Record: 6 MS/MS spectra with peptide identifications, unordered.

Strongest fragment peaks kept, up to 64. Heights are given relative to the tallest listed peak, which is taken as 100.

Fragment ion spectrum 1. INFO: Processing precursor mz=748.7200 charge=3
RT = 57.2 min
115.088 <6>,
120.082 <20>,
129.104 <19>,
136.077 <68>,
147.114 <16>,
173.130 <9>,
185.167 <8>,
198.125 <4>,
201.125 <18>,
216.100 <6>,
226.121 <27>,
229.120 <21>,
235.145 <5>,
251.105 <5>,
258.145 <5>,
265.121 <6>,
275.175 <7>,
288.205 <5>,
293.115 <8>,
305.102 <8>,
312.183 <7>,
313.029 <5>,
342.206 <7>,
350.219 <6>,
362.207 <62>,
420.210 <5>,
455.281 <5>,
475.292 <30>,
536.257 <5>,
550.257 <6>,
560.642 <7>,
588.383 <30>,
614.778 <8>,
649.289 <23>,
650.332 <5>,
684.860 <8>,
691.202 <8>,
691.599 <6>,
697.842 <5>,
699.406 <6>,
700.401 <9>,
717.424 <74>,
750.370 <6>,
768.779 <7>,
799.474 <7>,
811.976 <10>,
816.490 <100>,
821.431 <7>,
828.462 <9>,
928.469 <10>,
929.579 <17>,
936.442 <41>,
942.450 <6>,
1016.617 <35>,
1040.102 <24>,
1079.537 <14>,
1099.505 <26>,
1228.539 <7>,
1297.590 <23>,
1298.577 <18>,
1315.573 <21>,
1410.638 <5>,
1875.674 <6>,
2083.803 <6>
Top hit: Q(+0.98)SLKEYADYESLVEIISQK
Match confidence: secure
Alternative assignments: none in contention
PTMs: deamidation on Q1 | Error: +7.7 ppm
Ion assignments:
115.088 <6> [unknown],
120.082 <20> [unknown],
129.104 <19> [y1-H2O],
136.077 <68> [imm. Y],
147.114 <16> [y1],
173.130 <9> [internal SL-CO],
185.167 <8> [unknown],
198.125 <4> [unknown],
201.125 <18> [internal SL],
216.100 <6> [internal SQ],
226.121 <27> [unknown],
229.120 <21> [internal VE],
235.145 <5> [unknown],
251.105 <5> [unknown],
258.145 <5> [y2-NH3],
265.121 <6> [internal EY-CO],
275.175 <7> [y2],
288.205 <5> [unknown],
293.115 <8> [internal EY],
305.102 <8> [unknown],
312.183 <7> [unknown],
313.029 <5> [unknown],
342.206 <7> [internal LVE],
350.219 <6> [unknown],
362.207 <62> [y3],
420.210 <5> [unknown],
455.281 <5> [unknown],
475.292 <30> [y4],
536.257 <5> [unknown],
550.257 <6> [b9(2+)],
560.642 <7> [unknown],
588.383 <30> [y5],
614.778 <8> [b10(2+)],
649.289 <23> [b11-H2O(2+)],
650.332 <5> [unknown],
684.860 <8> [unknown],
691.202 <8> [unknown],
691.599 <6> [unknown],
697.842 <5> [unknown],
699.406 <6> [y6-H2O],
700.401 <9> [y6-NH3],
717.424 <74> [y6],
750.370 <6> [b6],
768.779 <7> [unknown],
799.474 <7> [y7-NH3],
811.976 <10> [unknown],
816.490 <100> [y7],
821.431 <7> [unknown],
828.462 <9> [unknown],
928.469 <10> [unknown],
929.579 <17> [y8],
936.442 <41> [b8],
942.450 <6> [unknown],
1016.617 <35> [y9],
1040.102 <24> [unknown],
1079.537 <14> [unknown],
1099.505 <26> [b9],
1228.539 <7> [b10],
1297.590 <23> [b11-H2O],
1298.577 <18> [unknown],
1315.573 <21> [b11],
1410.638 <5> [b12-H2O],
1875.674 <6> [unknown],
2083.803 <6> [unknown]

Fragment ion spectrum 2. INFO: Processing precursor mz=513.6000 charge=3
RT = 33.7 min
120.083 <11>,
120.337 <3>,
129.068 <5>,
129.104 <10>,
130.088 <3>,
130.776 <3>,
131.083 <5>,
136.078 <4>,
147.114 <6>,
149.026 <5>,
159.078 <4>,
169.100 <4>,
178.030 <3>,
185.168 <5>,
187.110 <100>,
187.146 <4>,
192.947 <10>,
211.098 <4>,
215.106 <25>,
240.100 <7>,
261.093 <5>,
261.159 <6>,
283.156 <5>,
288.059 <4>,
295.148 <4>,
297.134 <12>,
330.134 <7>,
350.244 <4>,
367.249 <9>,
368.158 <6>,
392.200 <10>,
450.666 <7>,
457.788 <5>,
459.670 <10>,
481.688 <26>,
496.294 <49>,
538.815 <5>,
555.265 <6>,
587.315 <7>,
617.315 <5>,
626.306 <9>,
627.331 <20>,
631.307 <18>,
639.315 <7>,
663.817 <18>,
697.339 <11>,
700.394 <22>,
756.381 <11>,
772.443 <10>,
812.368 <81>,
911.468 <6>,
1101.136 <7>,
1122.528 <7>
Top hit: (+42.01)-TLKKDVDAAYMNK
Match confidence: probable
Alternative assignments: none in contention
PTMs: acetylation on the N-terminus | Error: -1.9 ppm
Ion assignments:
120.083 <11> [unknown],
120.337 <3> [unknown],
129.068 <5> [unknown],
129.104 <10> [y1-H2O],
130.088 <3> [y1-NH3],
130.776 <3> [unknown],
131.083 <5> [y2(2+)],
136.078 <4> [imm. Y],
147.114 <6> [y1],
149.026 <5> [unknown],
159.078 <4> [unknown],
169.100 <4> [unknown],
178.030 <3> [unknown],
185.168 <5> [unknown],
187.110 <100> [unknown],
187.146 <4> [unknown],
192.947 <10> [unknown],
211.098 <4> [unknown],
215.106 <25> [unknown],
240.100 <7> [unknown],
261.093 <5> [unknown],
261.159 <6> [y2],
283.156 <5> [unknown],
288.059 <4> [unknown],
295.148 <4> [unknown],
297.134 <12> [unknown],
330.134 <7> [internal DVD],
350.244 <4> [unknown],
367.249 <9> [unknown],
368.158 <6> [unknown],
392.200 <10> [y3],
450.666 <7> [unknown],
457.788 <5> [unknown],
459.670 <10> [unknown],
481.688 <26> [unknown],
496.294 <49> [unknown],
538.815 <5> [unknown],
555.265 <6> [y4],
587.315 <7> [unknown],
617.315 <5> [unknown],
626.306 <9> [y5],
627.331 <20> [unknown],
631.307 <18> [b11-NH3(2+)],
639.315 <7> [unknown],
663.817 <18> [unknown],
697.339 <11> [y6],
700.394 <22> [unknown],
756.381 <11> [unknown],
772.443 <10> [unknown],
812.368 <81> [y7],
911.468 <6> [unknown],
1101.136 <7> [unknown],
1122.528 <7> [unknown]

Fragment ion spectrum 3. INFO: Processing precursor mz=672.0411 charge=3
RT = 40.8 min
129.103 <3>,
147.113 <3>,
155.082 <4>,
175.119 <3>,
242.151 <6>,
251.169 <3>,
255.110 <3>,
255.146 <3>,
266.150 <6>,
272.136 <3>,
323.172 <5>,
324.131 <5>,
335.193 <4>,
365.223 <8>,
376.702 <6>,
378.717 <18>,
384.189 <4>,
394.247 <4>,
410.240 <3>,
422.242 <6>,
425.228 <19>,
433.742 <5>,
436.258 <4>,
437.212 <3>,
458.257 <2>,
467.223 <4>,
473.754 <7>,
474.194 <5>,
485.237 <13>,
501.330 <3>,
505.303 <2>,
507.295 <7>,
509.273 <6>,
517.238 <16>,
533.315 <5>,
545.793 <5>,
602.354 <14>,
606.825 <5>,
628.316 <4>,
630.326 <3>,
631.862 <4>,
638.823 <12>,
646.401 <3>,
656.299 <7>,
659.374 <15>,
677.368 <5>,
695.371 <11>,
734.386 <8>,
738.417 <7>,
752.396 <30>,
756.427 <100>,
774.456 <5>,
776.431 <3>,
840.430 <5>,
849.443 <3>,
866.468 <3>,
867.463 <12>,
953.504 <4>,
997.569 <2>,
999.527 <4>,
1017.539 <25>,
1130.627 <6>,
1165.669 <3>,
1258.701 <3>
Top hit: TPSAQPLGPPALQPGPGLSTK
Match confidence: secure
Alternative assignments: none in contention
PTMs: none | Error: +5.9 ppm
Ion assignments:
129.103 <3> [y1-H2O],
147.113 <3> [y1],
155.082 <4> [internal GP],
175.119 <3> [unknown],
242.151 <6> [internal LQ],
251.169 <3> [unknown],
255.110 <3> [unknown],
255.146 <3> [unknown],
266.150 <6> [internal PPA],
272.136 <3> [unknown],
323.172 <5> [internal GPPA],
324.131 <5> [unknown],
335.193 <4> [y3],
365.223 <8> [unknown],
376.702 <6> [unknown],
378.717 <18> [y8(2+)],
384.189 <4> [internal PSAQ],
394.247 <4> [unknown],
410.240 <3> [internal AQPL],
422.242 <6> [internal PGPGL],
425.228 <19> [unknown],
433.742 <5> [y9-H2O(2+)],
436.258 <4> [unknown],
437.212 <3> [unknown],
458.257 <2> [unknown],
467.223 <4> [b5-H2O],
473.754 <7> [unknown],
474.194 <5> [unknown],
485.237 <13> [b5],
501.330 <3> [unknown],
505.303 <2> [y5],
507.295 <7> [internal PPALQ],
509.273 <6> [internal PGPGLS],
517.238 <16> [unknown],
533.315 <5> [unknown],
545.793 <5> [unknown],
602.354 <14> [y6],
606.825 <5> [unknown],
628.316 <4> [unknown],
630.326 <3> [unknown],
631.862 <4> [y13(2+)],
638.823 <12> [unknown],
646.401 <3> [unknown],
656.299 <7> [unknown],
659.374 <15> [y7],
677.368 <5> [b7-H2O],
695.371 <11> [b7],
734.386 <8> [b8-H2O],
738.417 <7> [y8-H2O],
752.396 <30> [b8],
756.427 <100> [y8],
774.456 <5> [unknown],
776.431 <3> [unknown],
840.430 <5> [unknown],
849.443 <3> [b9],
866.468 <3> [y9-H2O],
867.463 <12> [y9-NH3],
953.504 <4> [unknown],
997.569 <2> [y10],
999.527 <4> [b11-H2O],
1017.539 <25> [b11],
1130.627 <6> [b12],
1165.669 <3> [y12],
1258.701 <3> [unknown]

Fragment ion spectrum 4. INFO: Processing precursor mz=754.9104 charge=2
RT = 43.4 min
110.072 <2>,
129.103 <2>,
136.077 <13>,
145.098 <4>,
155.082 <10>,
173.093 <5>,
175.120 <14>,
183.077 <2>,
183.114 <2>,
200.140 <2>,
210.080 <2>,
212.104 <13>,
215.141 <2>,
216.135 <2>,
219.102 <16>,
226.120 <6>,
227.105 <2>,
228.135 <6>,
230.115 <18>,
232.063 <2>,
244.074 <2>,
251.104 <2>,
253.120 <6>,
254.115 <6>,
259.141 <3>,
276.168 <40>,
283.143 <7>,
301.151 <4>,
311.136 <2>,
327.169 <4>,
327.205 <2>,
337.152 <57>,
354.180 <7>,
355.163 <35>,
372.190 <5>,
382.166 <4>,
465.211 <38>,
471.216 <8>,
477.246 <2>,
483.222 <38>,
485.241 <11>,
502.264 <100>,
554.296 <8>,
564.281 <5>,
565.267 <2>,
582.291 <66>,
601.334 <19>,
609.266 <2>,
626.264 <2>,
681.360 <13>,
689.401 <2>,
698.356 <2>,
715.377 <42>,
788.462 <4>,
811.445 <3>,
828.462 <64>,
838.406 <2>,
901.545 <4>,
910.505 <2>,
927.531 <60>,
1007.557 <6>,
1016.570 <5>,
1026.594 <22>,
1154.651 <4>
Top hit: (-17.03)-QAATQVVLNVPETR
Match confidence: secure
Alternative assignments: none in contention
PTMs: cyclisation to pyroglutamate on the N-terminus | Error: +4.5 ppm
Ion assignments:
110.072 <2> [unknown],
129.103 <2> [unknown],
136.077 <13> [unknown],
145.098 <4> [internal AT-CO],
155.082 <10> [a2],
173.093 <5> [internal AT],
175.120 <14> [y1],
183.077 <2> [b2],
183.114 <2> [unknown],
200.140 <2> [internal QV-CO],
210.080 <2> [unknown],
212.104 <13> [internal TQ-H2O],
215.141 <2> [unknown],
216.135 <2> [unknown],
219.102 <16> [unknown],
226.120 <6> [a3],
227.105 <2> [internal PE],
228.135 <6> [internal QV],
230.115 <18> [internal TQ],
232.063 <2> [unknown],
244.074 <2> [unknown],
251.104 <2> [unknown],
253.120 <6> [unknown],
254.115 <6> [b3],
259.141 <3> [y2-NH3],
276.168 <40> [y2],
283.143 <7> [internal ATQ-H2O],
301.151 <4> [internal ATQ],
311.136 <2> [unknown],
327.169 <4> [a4],
327.205 <2> [internal QVV],
337.152 <57> [b4-H2O],
354.180 <7> [unknown],
355.163 <35> [b4],
372.190 <5> [internal AATQ],
382.166 <4> [unknown],
465.211 <38> [b5-H2O],
471.216 <8> [unknown],
477.246 <2> [unknown],
483.222 <38> [b5],
485.241 <11> [y4-NH3],
502.264 <100> [y4],
554.296 <8> [a6],
564.281 <5> [b6-H2O],
565.267 <2> [b6-NH3],
582.291 <66> [b6],
601.334 <19> [y5],
609.266 <2> [unknown],
626.264 <2> [unknown],
681.360 <13> [b7],
689.401 <2> [unknown],
698.356 <2> [y6-NH3],
715.377 <42> [y6],
788.462 <4> [unknown],
811.445 <3> [unknown],
828.462 <64> [y7],
838.406 <2> [unknown],
901.545 <4> [unknown],
910.505 <2> [y8-NH3],
927.531 <60> [y8],
1007.557 <6> [b10],
1016.570 <5> [unknown],
1026.594 <22> [y9],
1154.651 <4> [y10]

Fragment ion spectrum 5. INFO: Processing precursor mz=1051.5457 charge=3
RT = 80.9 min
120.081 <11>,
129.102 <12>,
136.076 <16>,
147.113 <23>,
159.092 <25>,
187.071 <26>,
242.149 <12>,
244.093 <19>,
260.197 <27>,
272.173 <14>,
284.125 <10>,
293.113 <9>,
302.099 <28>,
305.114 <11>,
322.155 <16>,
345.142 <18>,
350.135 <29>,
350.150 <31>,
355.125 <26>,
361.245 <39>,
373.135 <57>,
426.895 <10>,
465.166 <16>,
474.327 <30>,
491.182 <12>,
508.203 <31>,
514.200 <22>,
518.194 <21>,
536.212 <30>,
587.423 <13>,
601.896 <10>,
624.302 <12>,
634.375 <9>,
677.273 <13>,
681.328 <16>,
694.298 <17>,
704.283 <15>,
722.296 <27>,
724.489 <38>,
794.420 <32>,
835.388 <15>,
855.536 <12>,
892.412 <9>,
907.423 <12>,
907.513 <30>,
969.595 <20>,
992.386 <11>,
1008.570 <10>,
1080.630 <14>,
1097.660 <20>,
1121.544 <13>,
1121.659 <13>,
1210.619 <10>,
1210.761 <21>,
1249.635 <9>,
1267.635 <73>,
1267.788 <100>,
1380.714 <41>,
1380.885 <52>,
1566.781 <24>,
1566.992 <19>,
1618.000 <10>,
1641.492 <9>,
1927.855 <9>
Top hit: NDYKLGFGRADGEYWLGLQNMHLLTLK
Match confidence: probable
Alternative assignments: none in contention
PTMs: none | Error: +7.6 ppm
Ion assignments:
120.081 <11> [imm. F],
129.102 <12> [y1-H2O],
136.076 <16> [imm. Y],
147.113 <23> [y1],
159.092 <25> [imm. W],
187.071 <26> [unknown],
242.149 <12> [unknown],
244.093 <19> [unknown],
260.197 <27> [y2],
272.173 <14> [unknown],
284.125 <10> [unknown],
293.113 <9> [unknown],
302.099 <28> [unknown],
305.114 <11> [unknown],
322.155 <16> [unknown],
345.142 <18> [unknown],
350.135 <29> [unknown],
350.150 <31> [unknown],
355.125 <26> [unknown],
361.245 <39> [y3],
373.135 <57> [unknown],
426.895 <10> [unknown],
465.166 <16> [unknown],
474.327 <30> [y4],
491.182 <12> [unknown],
508.203 <31> [unknown],
514.200 <22> [unknown],
518.194 <21> [unknown],
536.212 <30> [unknown],
587.423 <13> [y5],
601.896 <10> [unknown],
624.302 <12> [unknown],
634.375 <9> [y11(2+)],
677.273 <13> [unknown],
681.328 <16> [unknown],
694.298 <17> [unknown],
704.283 <15> [unknown],
722.296 <27> [unknown],
724.489 <38> [unknown],
794.420 <32> [unknown],
835.388 <15> [unknown],
855.536 <12> [unknown],
892.412 <9> [unknown],
907.423 <12> [unknown],
907.513 <30> [unknown],
969.595 <20> [unknown],
992.386 <11> [unknown],
1008.570 <10> [unknown],
1080.630 <14> [unknown],
1097.660 <20> [unknown],
1121.544 <13> [unknown],
1121.659 <13> [unknown],
1210.619 <10> [unknown],
1210.761 <21> [unknown],
1249.635 <9> [unknown],
1267.635 <73> [unknown],
1267.788 <100> [unknown],
1380.714 <41> [y24(2+)],
1380.885 <52> [unknown],
1566.781 <24> [unknown],
1566.992 <19> [unknown],
1618.000 <10> [unknown],
1641.492 <9> [unknown],
1927.855 <9> [unknown]

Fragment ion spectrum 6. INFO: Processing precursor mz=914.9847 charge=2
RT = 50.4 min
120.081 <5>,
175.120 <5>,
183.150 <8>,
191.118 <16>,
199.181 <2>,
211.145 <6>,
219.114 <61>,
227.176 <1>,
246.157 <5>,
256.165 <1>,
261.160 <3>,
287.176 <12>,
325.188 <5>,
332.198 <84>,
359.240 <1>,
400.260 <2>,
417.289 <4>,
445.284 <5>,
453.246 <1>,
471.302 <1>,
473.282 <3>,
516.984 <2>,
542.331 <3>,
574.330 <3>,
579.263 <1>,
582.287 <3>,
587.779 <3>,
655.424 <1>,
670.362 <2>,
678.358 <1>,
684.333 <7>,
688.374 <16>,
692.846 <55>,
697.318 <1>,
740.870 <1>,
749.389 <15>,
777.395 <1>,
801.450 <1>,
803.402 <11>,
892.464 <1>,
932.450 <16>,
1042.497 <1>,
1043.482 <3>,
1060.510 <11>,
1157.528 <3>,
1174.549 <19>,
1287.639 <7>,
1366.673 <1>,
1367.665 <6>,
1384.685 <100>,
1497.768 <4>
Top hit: AFLLPLNQEDNTNLAR
Match confidence: secure
Alternative assignments: none in contention
PTMs: none | Error: +3.8 ppm
Ion assignments:
120.081 <5> [imm. F],
175.120 <5> [y1],
183.150 <8> [internal LP-CO],
191.118 <16> [a2],
199.181 <2> [internal LL-CO],
211.145 <6> [internal LP],
219.114 <61> [b2],
227.176 <1> [internal LL],
246.157 <5> [y2],
256.165 <1> [unknown],
261.160 <3> [internal FL],
287.176 <12> [unknown],
325.188 <5> [internal PLN],
332.198 <84> [b3],
359.240 <1> [y3],
400.260 <2> [unknown],
417.289 <4> [a4],
445.284 <5> [b4],
453.246 <1> [internal PLNQ],
471.302 <1> [unknown],
473.282 <3> [y4],
516.984 <2> [unknown],
542.331 <3> [b5],
574.330 <3> [y5],
579.263 <1> [y10-NH3(2+)],
582.287 <3> [internal PLNQE],
587.779 <3> [y10(2+)],
655.424 <1> [b6],
670.362 <2> [y6-H2O],
678.358 <1> [unknown],
684.333 <7> [y12-NH3(2+)],
688.374 <16> [y6],
692.846 <55> [y12(2+)],
697.318 <1> [internal PLNQED],
740.870 <1> [y13-NH3(2+)],
749.389 <15> [y13(2+)],
777.395 <1> [unknown],
801.450 <1> [unknown],
803.402 <11> [y7],
892.464 <1> [unknown],
932.450 <16> [y8],
1042.497 <1> [y9-H2O],
1043.482 <3> [y9-NH3],
1060.510 <11> [y9],
1157.528 <3> [y10-NH3],
1174.549 <19> [y10],
1287.639 <7> [y11],
1366.673 <1> [y12-H2O],
1367.665 <6> [y12-NH3],
1384.685 <100> [y12],
1497.768 <4> [y13]

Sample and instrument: The sample was taken from Homo sapiens. The method of fragmentation was HCD.